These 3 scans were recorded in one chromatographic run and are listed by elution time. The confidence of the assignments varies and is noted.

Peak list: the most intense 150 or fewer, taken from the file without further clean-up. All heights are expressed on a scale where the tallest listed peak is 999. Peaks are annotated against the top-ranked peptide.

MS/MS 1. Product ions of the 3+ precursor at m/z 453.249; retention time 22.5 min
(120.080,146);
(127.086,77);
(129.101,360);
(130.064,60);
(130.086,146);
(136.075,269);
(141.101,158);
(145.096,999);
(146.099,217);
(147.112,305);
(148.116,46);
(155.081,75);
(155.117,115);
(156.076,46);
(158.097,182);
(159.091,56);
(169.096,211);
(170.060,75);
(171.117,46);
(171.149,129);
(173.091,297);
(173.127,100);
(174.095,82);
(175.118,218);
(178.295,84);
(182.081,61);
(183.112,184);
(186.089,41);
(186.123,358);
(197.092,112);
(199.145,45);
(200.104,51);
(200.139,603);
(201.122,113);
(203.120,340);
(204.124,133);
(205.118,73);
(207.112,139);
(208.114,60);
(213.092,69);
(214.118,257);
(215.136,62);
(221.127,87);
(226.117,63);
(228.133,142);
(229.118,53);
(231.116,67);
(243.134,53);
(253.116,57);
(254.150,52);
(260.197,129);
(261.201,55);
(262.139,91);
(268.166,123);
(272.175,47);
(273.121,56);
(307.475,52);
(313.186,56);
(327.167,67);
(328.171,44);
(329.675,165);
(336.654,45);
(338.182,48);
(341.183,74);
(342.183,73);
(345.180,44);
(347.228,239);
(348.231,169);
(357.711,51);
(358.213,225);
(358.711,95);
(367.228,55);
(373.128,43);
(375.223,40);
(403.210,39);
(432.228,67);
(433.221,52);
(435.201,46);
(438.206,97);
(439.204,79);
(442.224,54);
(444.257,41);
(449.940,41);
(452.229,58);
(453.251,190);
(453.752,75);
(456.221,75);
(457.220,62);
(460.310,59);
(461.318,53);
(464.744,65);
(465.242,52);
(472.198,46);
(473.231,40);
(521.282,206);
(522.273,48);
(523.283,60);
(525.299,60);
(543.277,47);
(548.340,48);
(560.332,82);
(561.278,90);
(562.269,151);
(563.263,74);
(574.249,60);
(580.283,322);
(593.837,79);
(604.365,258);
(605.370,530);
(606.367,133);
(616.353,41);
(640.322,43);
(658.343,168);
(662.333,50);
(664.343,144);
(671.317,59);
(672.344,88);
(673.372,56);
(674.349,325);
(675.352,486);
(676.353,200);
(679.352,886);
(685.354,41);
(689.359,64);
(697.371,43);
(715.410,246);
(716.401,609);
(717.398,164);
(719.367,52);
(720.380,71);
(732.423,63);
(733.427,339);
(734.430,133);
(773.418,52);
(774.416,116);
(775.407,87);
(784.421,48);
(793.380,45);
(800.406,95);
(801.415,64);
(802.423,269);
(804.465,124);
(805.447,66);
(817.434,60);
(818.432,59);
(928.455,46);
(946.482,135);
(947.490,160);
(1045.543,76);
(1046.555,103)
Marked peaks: 147.11 y1, 262.14 y2, 375.22 y3, 560.33 y4, 817.43 y6, 946.48 y7, 1045.54 y8, 523.28 y8^2, 214.12 b2, 313.19 b3, 129.10 y1-H2O, 130.09 y1-NH3, 672.34 y5-NH3, 800.41 y6-NH3, 928.46 y7-H2O, 464.74 y7-H2O^2, 197.09 b2-NH3, 186.12 a2, 148.12 y1+i, 465.24 y7-H2O^2+i, 801.42 y6-NH3+i, 818.43 y6+i, 947.49 y7+i
Matches:
- VNVVEQEK[Carbamidomethyl]IDK (0.40)
Precursor neutral mass: 1356.725 Da

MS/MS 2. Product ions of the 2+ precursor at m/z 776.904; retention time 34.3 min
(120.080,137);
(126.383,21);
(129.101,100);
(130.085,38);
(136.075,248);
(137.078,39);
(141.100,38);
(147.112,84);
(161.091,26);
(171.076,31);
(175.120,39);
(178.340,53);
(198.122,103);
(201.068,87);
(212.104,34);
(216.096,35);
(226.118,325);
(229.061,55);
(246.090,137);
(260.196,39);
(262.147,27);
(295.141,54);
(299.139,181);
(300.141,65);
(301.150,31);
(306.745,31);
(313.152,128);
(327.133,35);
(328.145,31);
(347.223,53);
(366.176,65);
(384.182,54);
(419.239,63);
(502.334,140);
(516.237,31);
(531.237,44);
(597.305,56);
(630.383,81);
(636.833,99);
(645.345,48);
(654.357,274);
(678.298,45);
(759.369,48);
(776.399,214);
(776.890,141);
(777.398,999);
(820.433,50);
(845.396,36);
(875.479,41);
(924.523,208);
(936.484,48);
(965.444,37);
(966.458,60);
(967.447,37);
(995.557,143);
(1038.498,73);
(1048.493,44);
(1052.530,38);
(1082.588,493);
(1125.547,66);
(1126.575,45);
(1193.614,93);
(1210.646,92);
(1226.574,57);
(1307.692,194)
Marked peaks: 147.11 y1, 260.20 y2, 502.33 y4, 630.38 y5, 924.52 y7, 995.56 y8, 1082.59 y9, 1210.65 y10, 1307.69 y11, 654.36 y11^2, 246.09 b2, 129.10 y1-H2O, 130.09 y1-NH3, 1193.61 y10-NH3, 597.31 y10-NH3^2, 645.35 y11-H2O^2, 229.06 b2-NH3, 776.89 precursor^2, 198.12 int PQ-CO, 216.10 int QS, 226.12 int PQ, 295.14 int FF, 366.18 int AFF, 384.18 int PQSA, 120.08 F immonium
Matches:
- MNPQSAFFQGK[Carbamidomethyl]LK (0.75)
Precursor neutral mass: 1551.793 Da

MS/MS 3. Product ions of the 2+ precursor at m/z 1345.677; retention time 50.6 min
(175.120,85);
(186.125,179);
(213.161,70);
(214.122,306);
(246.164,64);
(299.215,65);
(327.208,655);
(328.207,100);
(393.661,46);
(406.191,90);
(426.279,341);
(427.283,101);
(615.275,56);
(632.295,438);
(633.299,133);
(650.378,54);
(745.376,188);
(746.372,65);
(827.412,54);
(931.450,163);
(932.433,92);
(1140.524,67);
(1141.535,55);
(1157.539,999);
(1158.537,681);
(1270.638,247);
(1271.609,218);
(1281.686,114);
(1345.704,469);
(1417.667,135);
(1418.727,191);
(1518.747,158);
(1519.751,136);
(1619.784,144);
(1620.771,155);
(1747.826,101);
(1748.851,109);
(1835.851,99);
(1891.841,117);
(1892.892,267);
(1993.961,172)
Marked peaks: 175.12 y1, 246.16 y2, 406.19 y3, 632.30 y5, 745.38 y6, 931.45 y8, 1157.54 y10, 1270.64 y11, 1417.67 y12, 1518.75 y13, 1619.78 y14, 1748.85 y15, 1835.85 y16, 1892.89 y17, 1993.96 y18, 214.12 b2, 327.21 b3, 426.28 b4, 615.28 y5-NH3, 1140.52 y10-NH3, 186.13 a2, 299.22 a3, 213.16 int VL, 427.28 b4+i, 633.30 y5+i, 746.37 y6+i, 1141.54 y10-NH3+i, 1158.54 y10+i, 1519.75 y13+i
Matches:
- NVLVIGTTGSQ[Deamidated]TTFLPEGELPEC[Carbamidomethyl]AR (0.95)
Organism: Mus musculus
Precursor neutral mass: 2689.339 Da
Order not fixed by the main ion series: N1-V2, I5-T7, P16-E17, G18-E19, P21-E22

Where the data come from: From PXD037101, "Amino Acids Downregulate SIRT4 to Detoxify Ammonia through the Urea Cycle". The sample is from Mus musculus. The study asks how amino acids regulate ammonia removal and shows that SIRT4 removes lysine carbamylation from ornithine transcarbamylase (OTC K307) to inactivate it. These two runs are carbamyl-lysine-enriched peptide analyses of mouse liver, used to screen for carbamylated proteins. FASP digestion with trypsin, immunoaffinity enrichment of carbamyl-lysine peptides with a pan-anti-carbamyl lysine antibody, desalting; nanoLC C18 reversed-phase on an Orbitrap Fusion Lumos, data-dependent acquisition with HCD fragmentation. Sample conditions: material: liver; extract: carbamyl-lysine peptide immunoenrichment. The peptides result from digestion with trypsin. Mass spectrometer Orbitrap Fusion Lumos, fragmentation HCD.